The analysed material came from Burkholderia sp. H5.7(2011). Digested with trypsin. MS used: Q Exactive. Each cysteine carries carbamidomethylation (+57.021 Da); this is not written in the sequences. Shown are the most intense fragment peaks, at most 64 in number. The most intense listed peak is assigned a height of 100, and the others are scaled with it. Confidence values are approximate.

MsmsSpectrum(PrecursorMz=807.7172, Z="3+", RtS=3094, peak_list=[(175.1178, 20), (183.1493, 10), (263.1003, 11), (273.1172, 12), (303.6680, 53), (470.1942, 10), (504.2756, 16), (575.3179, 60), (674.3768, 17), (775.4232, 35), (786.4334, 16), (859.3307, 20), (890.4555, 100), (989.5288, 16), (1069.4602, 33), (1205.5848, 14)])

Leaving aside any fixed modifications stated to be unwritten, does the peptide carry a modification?
Negative.

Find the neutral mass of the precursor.
Subtract 1.00728 from the m/z and multiply the result by 3: 2420.130 Da.

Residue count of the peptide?
Peptide length = 21 residues.

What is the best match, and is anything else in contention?
DNQEDKEPLFDTVDTVADTLR, probability 99%

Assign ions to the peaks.
y_1 = 175.1178, FD internal = 263.1003, b_8-NH3^2 = 470.1942, y_4 = 504.2756, y_5 = 575.3179, y_6 = 674.3768, y_7 = 775.4232, b_7 = 859.3307, y_8 = 890.4555, y_9 = 989.5288, b_9 = 1069.4602, y_11 = 1205.5848

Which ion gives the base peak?
Peak at m/z 890.4555, assigned y_8: the last 8 residues (DTVADTLR), charge 1+.

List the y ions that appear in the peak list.
y1, y4, y5, y6, y7, y8, y9 and y11.